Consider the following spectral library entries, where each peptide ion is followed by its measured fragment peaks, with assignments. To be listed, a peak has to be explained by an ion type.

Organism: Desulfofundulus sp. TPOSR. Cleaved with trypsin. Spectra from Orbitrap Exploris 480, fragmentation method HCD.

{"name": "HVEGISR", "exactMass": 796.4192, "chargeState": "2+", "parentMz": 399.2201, "productMz": [102.055, 110.072, 158.093, 175.120, 209.141, 237.136, 245.125, 348.167, 390.213, 432.259, 543.293, 561.302, 660.371], "intensity": [6, 100, 4, 20, 61, 35, 7, 8, 3, 21, 8, 99, 71], "assignment": ["immonium E", "immonium H", "y1-NH3", "y1", "a2", "b2", "y2-NH3", "b3-H2O", "precursor-H2O^2", "y4", "y5-H2O", "y5", "y6"]}
Confidence: 98%

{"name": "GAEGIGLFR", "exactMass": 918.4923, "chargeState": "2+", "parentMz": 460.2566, "productMz": [101.072, 102.056, 120.082, 129.066, 175.120, 187.074, 315.136, 322.188, 435.275, 492.294, 605.379, 662.408, 791.453], "intensity": [43, 26, 11, 48, 12, 10, 8, 13, 13, 100, 19, 81, 31], "assignment": ["a2", "immonium E", "immonium F", "b2", "y1", "int. EG", "b4", "y2", "y3", "y4", "y5", "y6", "y7"]}
Confidence: 99%

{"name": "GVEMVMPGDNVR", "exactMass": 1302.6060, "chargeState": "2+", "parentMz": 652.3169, "productMz": [102.056, 104.054, 129.103, 157.098, 175.121, 233.098, 261.092, 286.142, 329.174, 342.148, 360.161, 388.233, 394.694, 417.182, 488.255, 516.254, 560.282, 643.310, 657.335, 770.370, 788.376, 887.445, 1018.486, 1147.537], "intensity": [6, 5, 63, 23, 8, 6, 11, 29, 7, 5, 7, 9, 5, 12, 11, 12, 5, 5, 100, 8, 76, 39, 15, 7], "assignment": ["immonium E", "immonium M", "a2", "b2", "y1", "int. EM-CO", "int. EM", "b3", "y6^2", "int. VEM-H2O", "int. VEM", "y3", "y7^2", "b4", "a5", "b5", "y5", "precursor-H2O^2", "y6", "y7-H2O", "y7", "y8", "y9", "y10"]}
Confidence: 99%

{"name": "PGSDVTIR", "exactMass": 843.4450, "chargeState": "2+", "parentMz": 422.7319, "productMz": [127.088, 155.082, 175.120, 357.142, 389.253, 413.729, 488.322, 539.251, 603.348, 690.381, 729.396, 747.403], "intensity": [7, 11, 13, 5, 6, 7, 17, 2, 6, 22, 6, 100], "assignment": ["a2", "b2", "y1", "b4", "y3", "precursor-H2O^2", "y4", "b6-H2O", "y5", "y6", "y7-H2O", "y7"]}
Confidence: 99%